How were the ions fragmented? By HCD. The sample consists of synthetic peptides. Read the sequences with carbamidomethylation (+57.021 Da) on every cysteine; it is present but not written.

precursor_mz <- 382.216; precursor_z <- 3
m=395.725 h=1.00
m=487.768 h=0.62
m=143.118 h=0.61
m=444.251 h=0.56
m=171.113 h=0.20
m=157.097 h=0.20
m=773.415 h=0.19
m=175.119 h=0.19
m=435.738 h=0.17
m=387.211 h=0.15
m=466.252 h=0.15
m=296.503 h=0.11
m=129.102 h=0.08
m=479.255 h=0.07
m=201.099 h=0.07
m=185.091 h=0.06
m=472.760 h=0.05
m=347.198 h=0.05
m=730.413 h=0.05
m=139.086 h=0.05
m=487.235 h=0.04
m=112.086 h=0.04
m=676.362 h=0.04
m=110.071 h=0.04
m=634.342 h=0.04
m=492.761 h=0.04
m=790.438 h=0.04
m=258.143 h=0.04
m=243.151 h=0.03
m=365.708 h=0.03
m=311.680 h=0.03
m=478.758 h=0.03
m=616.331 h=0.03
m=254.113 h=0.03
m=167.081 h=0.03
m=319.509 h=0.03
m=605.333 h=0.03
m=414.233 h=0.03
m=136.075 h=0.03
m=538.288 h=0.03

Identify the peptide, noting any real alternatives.
GLSPPARPHGR
Confidence: 99%

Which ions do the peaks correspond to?
imm H (110.071), imm R-NH3 (112.086), a2 (143.118), int SP-CO (157.097), int SP-H2O (167.081), b2 (171.113), y1 (175.119), int SP (185.091), b3 (258.143), y8+++ (296.503), y5++ (311.680), y6++ (347.198), y7-NH3++ (387.211), y7++ (395.725), y8-NH3++ (435.738), y8++ (444.251), y4 (466.252), y9-H2O++ (478.758), y9-NH3++ (479.255), y9++ (487.768), int PARPHG (616.331), y6-NH3 (676.362), y7-NH3 (773.415), y7 (790.438)